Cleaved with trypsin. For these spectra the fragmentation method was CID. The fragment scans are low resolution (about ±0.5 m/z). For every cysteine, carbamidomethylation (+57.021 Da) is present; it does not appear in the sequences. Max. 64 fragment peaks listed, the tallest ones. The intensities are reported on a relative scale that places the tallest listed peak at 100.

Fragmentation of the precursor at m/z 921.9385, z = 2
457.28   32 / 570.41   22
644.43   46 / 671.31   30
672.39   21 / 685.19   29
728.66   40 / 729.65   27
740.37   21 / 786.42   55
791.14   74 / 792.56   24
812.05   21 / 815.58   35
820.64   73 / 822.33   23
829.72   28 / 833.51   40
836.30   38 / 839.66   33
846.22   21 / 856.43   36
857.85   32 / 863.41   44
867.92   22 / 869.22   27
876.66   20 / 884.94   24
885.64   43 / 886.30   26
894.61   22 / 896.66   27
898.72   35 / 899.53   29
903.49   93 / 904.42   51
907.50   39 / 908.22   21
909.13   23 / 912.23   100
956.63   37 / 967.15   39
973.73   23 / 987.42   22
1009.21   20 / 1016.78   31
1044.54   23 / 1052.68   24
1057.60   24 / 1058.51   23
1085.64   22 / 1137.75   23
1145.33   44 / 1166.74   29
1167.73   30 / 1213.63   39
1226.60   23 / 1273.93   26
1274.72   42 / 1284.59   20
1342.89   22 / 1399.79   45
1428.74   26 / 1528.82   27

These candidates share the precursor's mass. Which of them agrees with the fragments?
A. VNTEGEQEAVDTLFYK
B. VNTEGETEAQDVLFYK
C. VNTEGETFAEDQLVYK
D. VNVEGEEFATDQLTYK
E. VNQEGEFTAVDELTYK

A. Matching the b and y ions to the spectrum gives 14 for A, 9 for B, 6 for C, 3 for D and 2 for E.

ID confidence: almost certain, 99%
Peak labels: 457.28 (y3), 570.41 (y4), 671.31 (y5), 740.37 (b7-H2O), 786.42 (y6), 815.58 (y14++), 885.64 (y7), 956.63 (y8), 1057.60 (b10), 1085.64 (y9), 1213.63 (y10), 1399.79 (y12), 1528.82 (y13)